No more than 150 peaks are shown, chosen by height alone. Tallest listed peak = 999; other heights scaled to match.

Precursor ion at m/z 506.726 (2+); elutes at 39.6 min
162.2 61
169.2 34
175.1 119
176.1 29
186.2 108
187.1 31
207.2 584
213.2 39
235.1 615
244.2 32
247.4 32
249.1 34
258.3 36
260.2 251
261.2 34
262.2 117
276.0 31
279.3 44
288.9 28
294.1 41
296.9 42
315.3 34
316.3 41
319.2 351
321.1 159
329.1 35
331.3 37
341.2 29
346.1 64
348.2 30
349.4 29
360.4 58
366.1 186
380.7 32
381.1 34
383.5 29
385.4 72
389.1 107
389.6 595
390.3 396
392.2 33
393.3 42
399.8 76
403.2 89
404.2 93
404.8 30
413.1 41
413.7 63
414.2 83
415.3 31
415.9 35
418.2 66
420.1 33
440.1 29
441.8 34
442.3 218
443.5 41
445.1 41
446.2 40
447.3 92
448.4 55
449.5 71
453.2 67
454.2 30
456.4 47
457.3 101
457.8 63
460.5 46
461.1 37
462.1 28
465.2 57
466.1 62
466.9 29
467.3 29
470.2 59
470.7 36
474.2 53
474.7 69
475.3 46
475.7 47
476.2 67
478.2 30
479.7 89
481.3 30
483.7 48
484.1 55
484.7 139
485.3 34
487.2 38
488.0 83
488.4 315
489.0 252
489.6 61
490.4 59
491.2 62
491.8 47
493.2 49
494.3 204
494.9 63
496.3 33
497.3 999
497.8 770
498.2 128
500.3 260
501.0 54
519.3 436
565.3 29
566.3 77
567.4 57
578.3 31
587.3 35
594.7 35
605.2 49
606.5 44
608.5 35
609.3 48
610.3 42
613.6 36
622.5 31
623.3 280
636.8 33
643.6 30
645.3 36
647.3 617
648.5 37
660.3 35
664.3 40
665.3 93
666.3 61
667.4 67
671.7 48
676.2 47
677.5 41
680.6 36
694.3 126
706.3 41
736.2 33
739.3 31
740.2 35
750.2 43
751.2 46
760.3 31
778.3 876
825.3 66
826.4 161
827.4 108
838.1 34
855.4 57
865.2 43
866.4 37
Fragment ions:
y(1) +R 175.1
y(2) +S 262.2
y(3) +G 319.2
y(4) +A 390.3
y(5) +E 519.3
y(5)++ 260.2
y(6) +Q 647.3
y(7) +M 778.3
y(7)++ 389.6
b(2) +SF 235.1
b(3) +M 366.1
b(4) +Q 494.3
b(5) +E 623.3
b(6) +A 694.3
y(7)-H2O 760.3
b(4)-H2O 476.2
a(2) 207.2
p-H2O++ 497.3
y(6) M+1 648.5
Interpretation: SFMQEAGSR
Match probability: 99%
Modifications: none; Calculated monoisotopic mass: 1011.4444 Da; Bonds covered: 7 of 8; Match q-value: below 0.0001; Source protein: Peptidase S9 prolyl oligopeptidase catalytic domain-containing protein (AB1Y20_019808, A0AB34JS30); Location: 335-343; Residues the ladder does not order: S1-F2

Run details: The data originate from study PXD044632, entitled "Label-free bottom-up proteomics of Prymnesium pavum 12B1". Organism(s): Prymnesium parvum. The sample: strain: 12B1; material: lyophilized cell pellet; extract: tryptic peptides (urea/SDS lysate). Digestion enzyme: trypsin. Spectra from Orbitrap Fusion, fragmentation method CID. Fragments were measured at unit resolution, so match them within 0.5 m/z.